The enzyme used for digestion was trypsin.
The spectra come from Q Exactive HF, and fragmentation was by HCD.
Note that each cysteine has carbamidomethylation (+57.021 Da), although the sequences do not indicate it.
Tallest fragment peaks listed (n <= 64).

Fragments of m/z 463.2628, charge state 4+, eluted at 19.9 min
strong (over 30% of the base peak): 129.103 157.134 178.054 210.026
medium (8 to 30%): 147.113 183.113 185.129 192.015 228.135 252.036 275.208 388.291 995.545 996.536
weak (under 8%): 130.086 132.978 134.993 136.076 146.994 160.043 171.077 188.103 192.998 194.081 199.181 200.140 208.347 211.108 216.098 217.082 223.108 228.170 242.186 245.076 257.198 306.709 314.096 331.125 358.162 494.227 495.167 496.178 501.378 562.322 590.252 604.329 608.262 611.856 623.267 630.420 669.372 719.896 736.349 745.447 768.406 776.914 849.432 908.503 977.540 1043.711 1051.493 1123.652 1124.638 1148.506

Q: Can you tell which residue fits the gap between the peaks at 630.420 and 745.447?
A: Spacing 115.027 -> aspartate (D), residue mass 115.027.

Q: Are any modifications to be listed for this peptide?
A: The answer is no.

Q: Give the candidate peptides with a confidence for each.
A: {"AILNTDVKSYDEIIKK": 0.99}

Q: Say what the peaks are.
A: 147.113 = y1, 275.208 = y2, 388.291 = y3, 501.378 = y4, 630.420 = y5, 745.447 = y6, 908.503 = y7, 995.545 = y8, 1123.652 = y9, 562.322 = y9++, 611.856 = y10++, 669.372 = y11++, 719.896 = y12++, 776.914 = y13++, 185.129 = b2, 129.103 = y1-H2O, 130.086 = y1-NH3, 257.198 = y2-H2O, 306.709 = y5-H2O++, 977.540 = y8-H2O, 768.406 = y13-NH3++, 157.134 = a2, 331.125 = internal-NTD, 358.162 = internal-DEI, 494.227 = internal-KSYD, 136.076 = imm Y

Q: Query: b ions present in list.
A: b2.

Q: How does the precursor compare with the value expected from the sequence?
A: Calculated m/z 463.2622 implies an error of +1.3 ppm.

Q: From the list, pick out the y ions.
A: y1, y2, y3, y4, y5, y6, y7, y8, y9, y10, y11, y12 and y13.